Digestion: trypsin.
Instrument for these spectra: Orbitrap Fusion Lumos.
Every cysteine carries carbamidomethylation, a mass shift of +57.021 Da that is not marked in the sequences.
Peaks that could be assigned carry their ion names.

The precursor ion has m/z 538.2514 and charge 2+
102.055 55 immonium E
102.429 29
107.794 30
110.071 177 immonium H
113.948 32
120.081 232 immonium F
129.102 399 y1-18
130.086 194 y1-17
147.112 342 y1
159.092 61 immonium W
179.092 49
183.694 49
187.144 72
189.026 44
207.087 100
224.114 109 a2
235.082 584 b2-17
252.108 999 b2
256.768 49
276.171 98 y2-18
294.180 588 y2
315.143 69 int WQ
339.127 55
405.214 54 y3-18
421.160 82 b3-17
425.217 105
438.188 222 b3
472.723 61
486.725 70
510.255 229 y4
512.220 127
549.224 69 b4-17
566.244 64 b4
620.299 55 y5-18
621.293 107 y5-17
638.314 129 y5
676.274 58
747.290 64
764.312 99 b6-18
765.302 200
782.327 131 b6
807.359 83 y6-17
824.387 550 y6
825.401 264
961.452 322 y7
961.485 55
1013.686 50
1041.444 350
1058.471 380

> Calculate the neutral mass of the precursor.
Computed: 1074.488 Da. Method: (m/z − 1.00728) × 2.

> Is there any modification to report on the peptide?
No, none.

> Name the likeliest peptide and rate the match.
NHWQSEFK 0.99

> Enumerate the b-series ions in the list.
b2, b3, b4 and b6.

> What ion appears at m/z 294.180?
The peak at m/z 294.180 is y2: the last 2 residues (FK), charge 1+.

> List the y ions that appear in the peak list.
y1, y2, y4, y5, y6 and y7.